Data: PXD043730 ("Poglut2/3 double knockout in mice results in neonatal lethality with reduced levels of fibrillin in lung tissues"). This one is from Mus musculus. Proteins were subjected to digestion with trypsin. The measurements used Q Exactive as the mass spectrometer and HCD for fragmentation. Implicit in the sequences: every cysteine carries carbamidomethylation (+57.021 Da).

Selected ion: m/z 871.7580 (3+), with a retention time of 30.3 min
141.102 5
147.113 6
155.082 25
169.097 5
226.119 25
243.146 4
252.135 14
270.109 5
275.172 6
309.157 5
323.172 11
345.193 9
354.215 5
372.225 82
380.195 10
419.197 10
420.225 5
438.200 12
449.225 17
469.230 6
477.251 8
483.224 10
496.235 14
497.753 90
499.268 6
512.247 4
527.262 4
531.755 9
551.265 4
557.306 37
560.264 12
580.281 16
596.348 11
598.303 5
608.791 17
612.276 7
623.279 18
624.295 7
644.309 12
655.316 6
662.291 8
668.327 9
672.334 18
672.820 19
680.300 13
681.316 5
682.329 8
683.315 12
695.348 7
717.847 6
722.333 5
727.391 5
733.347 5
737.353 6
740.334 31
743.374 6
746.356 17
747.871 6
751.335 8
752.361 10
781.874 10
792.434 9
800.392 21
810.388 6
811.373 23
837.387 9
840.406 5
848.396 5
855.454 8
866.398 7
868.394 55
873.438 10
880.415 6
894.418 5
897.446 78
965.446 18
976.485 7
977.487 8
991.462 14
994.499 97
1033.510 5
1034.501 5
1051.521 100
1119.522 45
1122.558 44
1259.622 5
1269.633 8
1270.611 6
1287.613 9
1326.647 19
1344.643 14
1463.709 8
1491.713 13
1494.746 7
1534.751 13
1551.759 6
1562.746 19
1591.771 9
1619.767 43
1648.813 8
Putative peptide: GAPGDRGEAGPPGPAGFAGPPGADGQPGAK
P(correct): 98%
Not ruled out: none found
PTMs: none
Chemical formula: C112H169N35O38
Precursor error: +5.9 ppm
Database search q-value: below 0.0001
Source protein: Collagen alpha-1(I) chain (Col1a1, P11087)
Location: 786-815
Precursor neutral mass: 2612.252 Da
Order not shown by the fragments: G1-P3, G4-E8, G25-Q26, G28-A29
Identified fragments: {"y1": 147.113, "y3": 275.172, "y4": 372.225, "y6": 557.306, "y7": 672.334, "y8": 743.374, "y9": 800.392, "y10": 897.446, "y10++": 449.225, "y11": 994.499, "y11++": 497.753, "y12": 1051.521, "y13": 1122.558, "y14": 1269.633, "y15": 1326.647, "y17": 1494.746, "y17++": 747.871, "y18": 1551.759, "y19": 1648.813, "y20++": 873.438, "b3": 226.119, "b8": 740.334, "b9": 811.373, "b10": 868.394, "b11": 965.446, "b11++": 483.224, "b12++": 531.755, "b13": 1119.522, "b13++": 560.264, "b14++": 608.791, "b15": 1287.613, "b15++": 644.309, "b16": 1344.643, "b16++": 672.820, "b17": 1491.713, "b17++": 746.356, "b18": 1562.746, "b18++": 781.874, "b19": 1619.767, "b19++": 810.388, "y4-H2O": 354.215, "y10-NH3": 880.415, "y11-H2O": 976.485, "y12-H2O": 1033.510, "y12-NH3": 1034.501, "b13-H2O++": 551.265, "b17-H2O++": 737.353, "a15": 1259.622, "a17": 1463.709, "a18": 1534.751, "a19": 1591.771, "internal AP-CO": 141.102, "internal PG": 155.082, "internal AP": 169.097, "internal GPP": 252.135, "internal PGD": 270.109, "internal GPPG": 309.157, "internal AGPP": 323.172, "internal PGPAG": 380.195, "internal PPGPA": 420.225, "internal PPGAD": 438.200, "internal PPGPAG": 477.251, "internal PGPAGF": 527.262, "internal PGDRGE": 612.276, "y11-H2O M+1": 977.487}